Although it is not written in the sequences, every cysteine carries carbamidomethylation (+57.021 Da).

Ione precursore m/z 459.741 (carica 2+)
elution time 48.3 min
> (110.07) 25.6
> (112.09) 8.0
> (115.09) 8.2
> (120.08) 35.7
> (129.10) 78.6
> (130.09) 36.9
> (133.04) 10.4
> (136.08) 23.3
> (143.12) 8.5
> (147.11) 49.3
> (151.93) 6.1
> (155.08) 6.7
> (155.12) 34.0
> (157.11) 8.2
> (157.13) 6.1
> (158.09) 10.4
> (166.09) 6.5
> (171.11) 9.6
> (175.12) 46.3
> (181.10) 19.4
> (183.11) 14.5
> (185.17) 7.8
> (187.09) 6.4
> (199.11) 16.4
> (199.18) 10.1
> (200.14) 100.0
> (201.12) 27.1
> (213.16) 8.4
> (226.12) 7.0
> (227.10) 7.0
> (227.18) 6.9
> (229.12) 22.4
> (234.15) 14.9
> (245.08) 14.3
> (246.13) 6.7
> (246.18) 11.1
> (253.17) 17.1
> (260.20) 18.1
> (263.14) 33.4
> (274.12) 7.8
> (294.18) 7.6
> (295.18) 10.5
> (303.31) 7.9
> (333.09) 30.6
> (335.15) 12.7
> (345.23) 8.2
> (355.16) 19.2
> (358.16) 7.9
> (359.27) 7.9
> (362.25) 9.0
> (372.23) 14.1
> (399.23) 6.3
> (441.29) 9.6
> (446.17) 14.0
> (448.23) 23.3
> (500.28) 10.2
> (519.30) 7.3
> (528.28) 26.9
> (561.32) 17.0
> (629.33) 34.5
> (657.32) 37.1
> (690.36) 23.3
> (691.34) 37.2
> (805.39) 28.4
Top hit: LDEILCR - 99%
Molecular formula: C38H67N11O13S
Calculated monoisotopic mass: 917.4641 Da
Matched intensity: 20%
Bond coverage: 6 of 6
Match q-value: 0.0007
Source protein: Centriolin (Cntrl, A2AL36)
Residues: 579-585
Organism: Mus musculus
Residues whose order the peaks leave open: none
Fragment assignments: {"175.12": "y(1)", "805.39": "y(6)", "201.12": "a(2)", "448.23": "y(3)", "690.36": "y(5)", "229.12": "b(2)", "561.32": "y(4)", "335.15": "y(2)", "133.04": "Imm-C(cam)", "158.09": "y(1)-NH3", "157.11": "y(1)-H2O", "112.09": "Imm-R-NH3", "358.16": "b(3)"}

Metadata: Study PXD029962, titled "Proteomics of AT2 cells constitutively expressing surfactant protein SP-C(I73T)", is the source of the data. Sample from Mus musculus. Sample conditions: strain: C57BL/6J; material: isolated lung alveolar type 2 cells; genotype: wild type (WT/CreERT). Proteins were digested with trypsin. Fragmentation by HCD; spectra measured on Q Exactive HF.